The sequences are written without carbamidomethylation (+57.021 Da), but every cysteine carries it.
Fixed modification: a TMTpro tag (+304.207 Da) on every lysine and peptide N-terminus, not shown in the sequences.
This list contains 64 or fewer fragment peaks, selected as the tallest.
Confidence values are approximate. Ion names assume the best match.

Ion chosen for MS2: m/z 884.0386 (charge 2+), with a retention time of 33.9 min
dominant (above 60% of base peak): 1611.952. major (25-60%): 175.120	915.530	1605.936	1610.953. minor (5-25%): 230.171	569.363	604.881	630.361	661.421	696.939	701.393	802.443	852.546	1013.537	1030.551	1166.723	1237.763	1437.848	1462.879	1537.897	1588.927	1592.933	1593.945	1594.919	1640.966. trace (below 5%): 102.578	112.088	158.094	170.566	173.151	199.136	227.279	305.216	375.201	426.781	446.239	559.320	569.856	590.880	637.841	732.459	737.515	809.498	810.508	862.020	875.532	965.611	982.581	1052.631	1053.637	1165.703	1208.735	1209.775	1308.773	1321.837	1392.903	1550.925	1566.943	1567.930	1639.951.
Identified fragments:
immonium R-NH3	112.088
y1-NH3	158.094
y1	175.120
cleaved tag	305.216
y3	375.201
y4	446.239
y5	559.320
b5²⁺	569.363
b6²⁺	604.881
y6	630.361
b7²⁺	661.421
b8²⁺	696.939
y7	701.393
b9²⁺	732.459
b1	737.515
y8	802.443
b2	852.546
prec-NH3²⁺	875.532
y9	915.530
y10-NH3	1013.537
y10	1030.551
b6	1208.735
b7	1321.837
b10	1592.933
Putative peptide: KDITAALAAER, probability 0.99
Modified residues: only the fixed ones
Molecular formula: C65[13C]14H137N17[15N]4O23
Calculated monoisotopic mass: 1766.0547 Da
Mass error: +4.5 ppm
Bonds covered: 10 of 10
Protein: Dynamin-1 (Dnm1, P39053)
Protein positions: 246-256
Species: Mus musculus
Measured neutral mass: 1766.063 Da

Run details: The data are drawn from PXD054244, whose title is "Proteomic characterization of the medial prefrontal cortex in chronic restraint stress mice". Species: Mus musculus. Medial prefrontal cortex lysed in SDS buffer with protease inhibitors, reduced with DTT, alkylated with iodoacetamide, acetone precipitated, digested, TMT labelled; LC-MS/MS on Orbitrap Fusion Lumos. Sample conditions: material: medial prefrontal cortex. The peptides result from digestion with trypsin. The measurements were made on Orbitrap Fusion Lumos.